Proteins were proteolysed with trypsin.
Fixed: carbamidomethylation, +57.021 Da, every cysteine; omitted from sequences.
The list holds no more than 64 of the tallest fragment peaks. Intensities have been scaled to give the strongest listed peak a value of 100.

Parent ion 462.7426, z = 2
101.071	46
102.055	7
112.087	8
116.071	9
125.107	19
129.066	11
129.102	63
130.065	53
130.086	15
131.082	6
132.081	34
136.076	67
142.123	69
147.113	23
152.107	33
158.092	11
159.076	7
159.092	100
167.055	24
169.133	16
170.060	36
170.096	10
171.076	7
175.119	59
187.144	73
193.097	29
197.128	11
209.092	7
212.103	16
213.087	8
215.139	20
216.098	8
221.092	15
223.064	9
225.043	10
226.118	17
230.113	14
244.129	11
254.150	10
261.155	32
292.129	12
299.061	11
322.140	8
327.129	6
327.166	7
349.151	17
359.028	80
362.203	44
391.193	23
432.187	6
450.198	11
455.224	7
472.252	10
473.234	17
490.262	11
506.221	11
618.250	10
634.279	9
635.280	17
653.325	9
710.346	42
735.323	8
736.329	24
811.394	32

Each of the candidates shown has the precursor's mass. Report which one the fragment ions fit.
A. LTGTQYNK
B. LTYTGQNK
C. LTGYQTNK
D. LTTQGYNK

LTGYQTNK, candidate C.

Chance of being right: 99%
Peak identities: imm(Q) (101.07), y1-H2O (129.10), y1-NH3 (130.09), imm(Y) (136.08), y1 (147.11), a2 (187.14), b2-H2O (197.13), b2 (215.14), y2-NH3 (244.13), b3-H2O (254.15), y2 (261.16), internal-TGY (322.14), y5^2 (327.17), internal-GYQ (349.15), y3 (362.20), internal-TGYQ (450.20), y4-H2O (472.25), y4-NH3 (473.23), y4 (490.26), y5 (653.33), y6 (710.35), y7 (811.39)